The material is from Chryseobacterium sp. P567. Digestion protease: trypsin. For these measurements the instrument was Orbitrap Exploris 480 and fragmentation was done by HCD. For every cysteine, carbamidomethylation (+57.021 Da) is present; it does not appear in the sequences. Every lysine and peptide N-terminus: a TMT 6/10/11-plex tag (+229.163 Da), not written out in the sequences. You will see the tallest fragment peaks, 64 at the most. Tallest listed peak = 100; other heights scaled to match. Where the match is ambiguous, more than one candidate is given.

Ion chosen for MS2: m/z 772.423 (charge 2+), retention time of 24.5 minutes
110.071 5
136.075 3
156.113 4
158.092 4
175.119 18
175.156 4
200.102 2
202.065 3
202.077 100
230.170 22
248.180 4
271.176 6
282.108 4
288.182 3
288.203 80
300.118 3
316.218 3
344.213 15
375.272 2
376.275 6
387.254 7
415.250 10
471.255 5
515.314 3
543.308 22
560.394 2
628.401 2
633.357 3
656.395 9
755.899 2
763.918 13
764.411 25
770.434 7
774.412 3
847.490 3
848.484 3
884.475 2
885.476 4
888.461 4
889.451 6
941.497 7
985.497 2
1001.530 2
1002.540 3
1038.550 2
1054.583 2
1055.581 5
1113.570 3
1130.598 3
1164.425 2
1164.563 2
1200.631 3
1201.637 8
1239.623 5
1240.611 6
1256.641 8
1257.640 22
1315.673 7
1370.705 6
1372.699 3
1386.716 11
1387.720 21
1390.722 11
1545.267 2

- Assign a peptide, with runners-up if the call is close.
  NAQINNGISDLR
Probability: 99%

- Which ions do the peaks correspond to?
  * 158.09 = y1-NH3+
* 175.12 = y1+
* 200.10 = internal AQ
* 230.17 = whole tag
* 271.18 = y2-NH3+
* 288.20 = y2+
* 316.22 = a1+
* 344.21 = b1+
* 387.25 = a2+
* 415.25 = b2+
* 515.31 = a3+
* 543.31 = b3+
* 628.40 = a4+
* 656.40 = b4+
* 763.92 = prec-NH3++
* 770.43 = b5+
* 774.41 = y7+
* 884.48 = b6+
* 888.46 = y8+
* 941.50 = b7+
* 1001.53 = y9+
* 1054.58 = b8+
* 1200.63 = y11+
* 1239.62 = b10-NH3+
* 1256.64 = b10+

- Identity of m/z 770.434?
  Identity of m/z 770.434: b5+ - the first 5 residues (NAQIN), charge 1+.